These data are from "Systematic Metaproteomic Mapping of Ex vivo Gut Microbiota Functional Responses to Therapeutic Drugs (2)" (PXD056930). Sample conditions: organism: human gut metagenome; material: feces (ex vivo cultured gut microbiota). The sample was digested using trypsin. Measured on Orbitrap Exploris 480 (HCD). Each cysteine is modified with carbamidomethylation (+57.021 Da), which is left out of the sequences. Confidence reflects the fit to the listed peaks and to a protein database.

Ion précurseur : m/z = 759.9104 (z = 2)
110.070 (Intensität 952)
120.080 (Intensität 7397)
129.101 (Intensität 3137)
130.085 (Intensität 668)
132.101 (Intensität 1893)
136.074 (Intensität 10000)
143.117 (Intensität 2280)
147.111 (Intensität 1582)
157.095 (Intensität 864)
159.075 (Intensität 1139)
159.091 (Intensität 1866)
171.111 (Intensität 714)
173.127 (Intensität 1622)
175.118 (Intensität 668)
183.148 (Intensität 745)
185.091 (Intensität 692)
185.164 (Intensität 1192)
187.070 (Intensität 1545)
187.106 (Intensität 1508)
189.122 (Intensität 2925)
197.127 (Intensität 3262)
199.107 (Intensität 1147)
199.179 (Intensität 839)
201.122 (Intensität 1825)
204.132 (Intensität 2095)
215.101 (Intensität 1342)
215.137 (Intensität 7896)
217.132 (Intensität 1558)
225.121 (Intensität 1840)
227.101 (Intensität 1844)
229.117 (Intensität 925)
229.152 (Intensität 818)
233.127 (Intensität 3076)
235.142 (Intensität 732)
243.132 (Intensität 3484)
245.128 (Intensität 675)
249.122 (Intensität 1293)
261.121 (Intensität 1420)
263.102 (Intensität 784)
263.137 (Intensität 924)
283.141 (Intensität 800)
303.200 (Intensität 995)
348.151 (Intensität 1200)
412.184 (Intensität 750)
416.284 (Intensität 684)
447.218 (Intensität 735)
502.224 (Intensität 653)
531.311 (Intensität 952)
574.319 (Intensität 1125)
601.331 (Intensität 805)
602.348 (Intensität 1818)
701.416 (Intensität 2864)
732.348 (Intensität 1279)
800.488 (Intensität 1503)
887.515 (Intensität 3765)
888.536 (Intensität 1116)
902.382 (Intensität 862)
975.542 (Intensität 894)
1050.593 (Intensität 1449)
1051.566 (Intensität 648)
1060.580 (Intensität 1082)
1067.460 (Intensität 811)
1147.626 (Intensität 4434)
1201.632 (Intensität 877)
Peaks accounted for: 129.101: y1-H2O, 130.085: y1-NH3, 136.074: imm. Y, 143.117: internal VA-CO, 147.111: y1, 157.095: internal VG, 159.075: internal AD-CO, 171.111: internal VA, 187.070: internal AD, 187.106: y2-NH3, 199.107: internal EP-CO, 201.122: internal DI-CO, 204.132: y2, 215.137: a2, 225.121: b2-H2O, 227.101: internal EP, 229.117: internal DI, 233.127: internal PY-CO, 243.132: b2, 261.121: internal PY, 303.200: y3, 348.151: internal PYS, 416.284: y4, 447.218: internal PYSV, 531.311: y5, 574.319: y11++, 602.348: y6, 701.416: y7, 800.488: y8, 887.515: y9, 1147.626: y11
Matches:
* EIEPYSVVADIVGK [high, 99%]
Formula: C69H111N15O23 | Theoretical neutral mass: 1517.7977 Da | Precursor mass error: +5.6 ppm | Intensity explained: 61% | Bond coverage: 11 of 13 | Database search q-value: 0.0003 | Precursor neutral mass: 1517.806 Da